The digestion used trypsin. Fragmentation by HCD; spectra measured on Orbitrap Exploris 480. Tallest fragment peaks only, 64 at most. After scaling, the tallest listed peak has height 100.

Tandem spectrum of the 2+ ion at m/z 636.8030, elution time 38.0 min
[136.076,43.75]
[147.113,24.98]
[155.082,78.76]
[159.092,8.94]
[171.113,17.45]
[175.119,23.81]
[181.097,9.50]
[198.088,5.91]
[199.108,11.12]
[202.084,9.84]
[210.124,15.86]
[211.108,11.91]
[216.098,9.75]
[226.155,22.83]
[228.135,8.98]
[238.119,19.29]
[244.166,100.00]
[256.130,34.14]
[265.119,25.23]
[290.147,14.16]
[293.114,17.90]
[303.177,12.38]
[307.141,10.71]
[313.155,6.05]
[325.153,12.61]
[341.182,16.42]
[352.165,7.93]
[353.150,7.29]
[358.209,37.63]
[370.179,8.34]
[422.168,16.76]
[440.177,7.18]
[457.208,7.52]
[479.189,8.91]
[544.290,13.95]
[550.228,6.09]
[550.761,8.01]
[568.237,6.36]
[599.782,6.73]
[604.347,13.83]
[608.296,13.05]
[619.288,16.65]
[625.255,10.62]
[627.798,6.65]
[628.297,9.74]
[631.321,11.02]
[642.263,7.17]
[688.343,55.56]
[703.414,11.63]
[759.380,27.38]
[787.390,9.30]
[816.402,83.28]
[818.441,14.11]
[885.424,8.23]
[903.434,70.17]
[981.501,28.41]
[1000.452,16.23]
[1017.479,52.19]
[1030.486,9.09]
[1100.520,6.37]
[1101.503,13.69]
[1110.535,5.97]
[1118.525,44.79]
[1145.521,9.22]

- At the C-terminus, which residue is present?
  K (lysine).

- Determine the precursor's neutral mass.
  It comes to 1271.591 Da, via (m/z − 1.00728) × 2.

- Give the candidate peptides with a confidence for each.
  GPTNSGAGSWNPK, very strong, 99%

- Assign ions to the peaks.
  147.11 y1, 244.17 y2, 358.21 y3, 544.29 y4, 631.32 y5, 688.34 y6, 759.38 y7, 816.40 y8, 903.43 y9, 1017.48 y10, 1118.53 y11, 608.30 y12++, 155.08 b2, 256.13 b3, 457.21 b5, 226.16 y2-H2O, 341.18 y3-NH3, 885.42 y9-H2O, 1000.45 y10-NH3, 1100.52 y11-H2O, 1101.50 y11-NH3, 550.76 y11-H2O++, 599.78 y12-NH3++, 238.12 b3-H2O, 352.17 b4-H2O, 353.15 b4-NH3, 440.18 b5-NH3, 568.24 b7-NH3, 625.26 b8-NH3, 228.14 a3, 627.80 p-H2O++, 628.30 p-NH3++, 171.11 internal PT-CO, 181.10 internal PT-H2O, 198.09 internal TN-H2O, 199.11 internal PT, 202.08 internal NS, 216.10 internal TN, 159.09 imm. W

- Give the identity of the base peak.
  The annotation at m/z 244.166 is y2, which stands for the last 2 residues (PK), charge 1+.

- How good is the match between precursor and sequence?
  We calculate m/z 636.8020, so the error is +1.6 ppm.

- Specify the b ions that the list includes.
  b2, b3 and b5.